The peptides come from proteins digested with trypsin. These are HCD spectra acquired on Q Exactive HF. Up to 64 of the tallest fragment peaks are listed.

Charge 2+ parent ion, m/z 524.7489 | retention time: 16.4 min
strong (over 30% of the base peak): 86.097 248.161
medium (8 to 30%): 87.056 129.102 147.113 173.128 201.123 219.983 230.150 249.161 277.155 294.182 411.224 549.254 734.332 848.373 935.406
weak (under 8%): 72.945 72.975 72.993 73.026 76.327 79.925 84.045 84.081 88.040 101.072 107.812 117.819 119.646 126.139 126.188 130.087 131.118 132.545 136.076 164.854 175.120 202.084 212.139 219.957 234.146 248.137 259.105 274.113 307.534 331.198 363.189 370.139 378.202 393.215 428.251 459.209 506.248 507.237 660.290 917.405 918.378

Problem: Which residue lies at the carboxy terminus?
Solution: Lysine, symbol K.

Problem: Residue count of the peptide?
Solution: 10 residues in total.

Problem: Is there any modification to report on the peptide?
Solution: No, there is none to report.

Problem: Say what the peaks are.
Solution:
ion	m/z
imm(E-H2O)	84.045
imm(K-NH3)	84.081
imm(L/I)	86.097
imm(N)	87.056
imm(D)	88.040
imm(Q)	101.072
y1-H2O	129.102
y1-NH3	130.087
y1	147.113
a2	173.128
b2	201.123
internal SN	202.084
y2-H2O	230.150
y2	248.161
internal SNG	259.105
y3	363.189
y5	549.254
y6-NH3	660.290
y7	734.332
y8	848.373
y9-NH3	918.378
y9	935.406

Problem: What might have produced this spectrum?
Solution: ISNGQGEDTK [99%]